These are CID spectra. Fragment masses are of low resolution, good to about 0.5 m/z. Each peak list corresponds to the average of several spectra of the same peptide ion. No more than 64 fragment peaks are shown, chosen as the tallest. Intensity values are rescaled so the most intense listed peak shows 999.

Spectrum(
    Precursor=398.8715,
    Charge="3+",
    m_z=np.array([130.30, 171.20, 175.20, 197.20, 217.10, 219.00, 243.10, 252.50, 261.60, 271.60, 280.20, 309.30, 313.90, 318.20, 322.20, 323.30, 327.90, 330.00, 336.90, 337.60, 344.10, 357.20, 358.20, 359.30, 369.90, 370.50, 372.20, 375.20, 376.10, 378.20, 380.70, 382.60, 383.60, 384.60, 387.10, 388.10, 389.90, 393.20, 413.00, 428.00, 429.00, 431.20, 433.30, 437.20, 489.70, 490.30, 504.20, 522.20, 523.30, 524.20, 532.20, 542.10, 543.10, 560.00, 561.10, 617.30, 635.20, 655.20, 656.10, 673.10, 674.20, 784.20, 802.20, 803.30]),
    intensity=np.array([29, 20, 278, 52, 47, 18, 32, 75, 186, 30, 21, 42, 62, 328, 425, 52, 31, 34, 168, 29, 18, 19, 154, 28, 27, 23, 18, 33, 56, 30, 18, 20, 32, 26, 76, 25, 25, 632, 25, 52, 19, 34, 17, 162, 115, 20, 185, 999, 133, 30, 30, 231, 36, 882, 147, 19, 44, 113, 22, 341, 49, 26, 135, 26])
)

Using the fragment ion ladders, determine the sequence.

At charge 3+, a precursor m/z of 398.8715 gives a neutral mass of 1193.593 Da.

Series: y; read from: C-terminus; start: water plus a proton (19.018):
y1 175.20: +156.18 = R
y2 322.20: +147.00 = F
y3 393.20: +71.00 = A
y4 522.20: +129.00 = E
y5 635.20: +113.00 = L/I
End of the y ladder to MH+: 559.40 = residues left unassigned

Take a proton (1.007) as the start and read the b series from the N-terminus:
b2 217.10: +216.09 = possibly C + L/I, or D + T, or E + S (order not shown)
b3 330.00: +112.90 = L/I
b4 431.20: +101.20 = T
b5 560.00: +128.80 = E
b6 673.10: +113.10 = L/I
b7 802.20: +129.10 = E
From: last b ion; to: whole peptide (MH+ - H2O); difference: 374.39 = residues left unassigned

Result: (216.09 Da)LTELEAFR, incomplete where a mass is shown. Each L may be isoleucine.

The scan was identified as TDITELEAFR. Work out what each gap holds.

216.09 Da is TD, whose residues add up to 216.075.
Whole peptide: calculated 1193.593 Da, measured 1193.593.

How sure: secure, 99%
Peak assignments: 175.20 (y1), 217.10 (b2), 261.60 (y4(2+)), 318.20 (y5(2+)), 322.20 (y2), 330.00 (b3), 336.90 (b6(2+)), 375.20 (y3-H2O), 382.60 (y6(2+)), 393.20 (y3), 431.20 (b4), 437.20 (b8(2+)), 489.70 (y8(2+)), 504.20 (y4-H2O), 522.20 (y4), 523.30 (y4 M+1), 542.10 (b5-H2O), 543.10 (b5-H2O M+1), 560.00 (b5), 561.10 (b5 M+1), 635.20 (y5), 655.20 (b6-H2O), 656.10 (b6-H2O M+1), 673.10 (b6), 674.20 (b6 M+1), 802.20 (b7), 803.30 (b7 M+1)